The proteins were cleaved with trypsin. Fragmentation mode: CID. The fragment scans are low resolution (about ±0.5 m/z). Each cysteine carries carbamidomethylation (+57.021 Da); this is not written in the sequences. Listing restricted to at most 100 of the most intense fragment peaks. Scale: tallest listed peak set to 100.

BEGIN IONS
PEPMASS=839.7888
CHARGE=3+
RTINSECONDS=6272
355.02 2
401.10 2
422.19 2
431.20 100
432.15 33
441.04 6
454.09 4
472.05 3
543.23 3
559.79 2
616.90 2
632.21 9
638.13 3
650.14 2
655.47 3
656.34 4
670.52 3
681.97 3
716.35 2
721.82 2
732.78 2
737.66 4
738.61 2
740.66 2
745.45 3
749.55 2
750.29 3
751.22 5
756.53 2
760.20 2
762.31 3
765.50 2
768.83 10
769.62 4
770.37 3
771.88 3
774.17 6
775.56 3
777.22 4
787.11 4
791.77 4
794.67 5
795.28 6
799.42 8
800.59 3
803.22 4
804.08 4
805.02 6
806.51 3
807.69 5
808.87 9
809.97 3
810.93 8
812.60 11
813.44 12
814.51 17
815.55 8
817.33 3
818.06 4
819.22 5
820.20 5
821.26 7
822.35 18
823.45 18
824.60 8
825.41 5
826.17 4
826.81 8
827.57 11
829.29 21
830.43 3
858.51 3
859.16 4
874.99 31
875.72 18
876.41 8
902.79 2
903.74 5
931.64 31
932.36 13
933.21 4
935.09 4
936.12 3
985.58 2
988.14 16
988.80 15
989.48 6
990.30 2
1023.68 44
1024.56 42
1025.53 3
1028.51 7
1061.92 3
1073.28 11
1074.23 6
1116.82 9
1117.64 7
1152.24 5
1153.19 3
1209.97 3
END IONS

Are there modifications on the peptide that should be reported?
None.

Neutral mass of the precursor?
2516.345 Da, obtained as 3 × (m/z − 1.00728).

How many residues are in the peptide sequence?
Its length is 22 residues.

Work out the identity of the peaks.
{"543.23": "b6", "656.34": "b7", "768.83": "y20^3+", "874.99": "y14^2+", "931.64": "y15^2+", "988.14": "y16^2+", "1023.68": "y17^2+", "1073.28": "y18^2+", "1116.82": "y19^2+"}

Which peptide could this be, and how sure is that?
VDASVALLCDIQNTIINNLFRK (99%)